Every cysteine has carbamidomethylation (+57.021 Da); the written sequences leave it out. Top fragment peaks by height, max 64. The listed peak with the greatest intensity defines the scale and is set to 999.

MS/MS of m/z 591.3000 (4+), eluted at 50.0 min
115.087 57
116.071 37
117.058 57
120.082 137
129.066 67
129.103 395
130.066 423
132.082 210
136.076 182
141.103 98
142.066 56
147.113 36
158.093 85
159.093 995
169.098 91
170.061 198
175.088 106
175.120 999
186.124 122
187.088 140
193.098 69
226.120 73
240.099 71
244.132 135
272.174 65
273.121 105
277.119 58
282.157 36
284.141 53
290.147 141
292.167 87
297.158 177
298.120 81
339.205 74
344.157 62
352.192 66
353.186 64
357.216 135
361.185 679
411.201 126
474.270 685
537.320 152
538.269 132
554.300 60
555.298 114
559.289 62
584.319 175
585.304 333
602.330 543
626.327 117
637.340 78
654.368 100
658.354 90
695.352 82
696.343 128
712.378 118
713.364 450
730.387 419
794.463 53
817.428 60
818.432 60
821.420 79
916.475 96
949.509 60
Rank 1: [Carbamyl]-TDLWVYKPAQNSWQQLADR (90%)
Modifications: carbamylation on the N-terminus; Molecular formula: C106H156N30O32; Theoretical neutral mass: 2361.1502 Da; Error: +8.8 ppm; Matched intensity: 60%; From protein: Kelch repeat and BTB domain-containing protein 6 (KBTBD6, Q86V97); Location: 403-421; Residues the ladder does not order: T1-A9, Q10-S12
Fragment annotation: 175.120 (y1); 159.093 (imm W); 474.270 (y4); 361.185 (y3); 602.330 (y5); 713.364 (y6-NH3); 730.387 (y6); 585.304 (y5-NH3); 136.076 (imm Y); 297.158 (internal-PAQ); 584.319 (y5-H2O); 290.147 (y2); 411.201 (internal-PAQN); 712.378 (y6-H2O); 273.121 (y2-NH3); 141.103 (internal-PA-CO); 916.475 (y7); 169.098 (internal-PA); 292.167 (internal-YK); 158.093 (y1-NH3); 559.289 (b9++); 344.157 (y3-NH3)

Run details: Biological source: Homo sapiens. Digestion protease: trypsin. Ion dissociation was performed by HCD.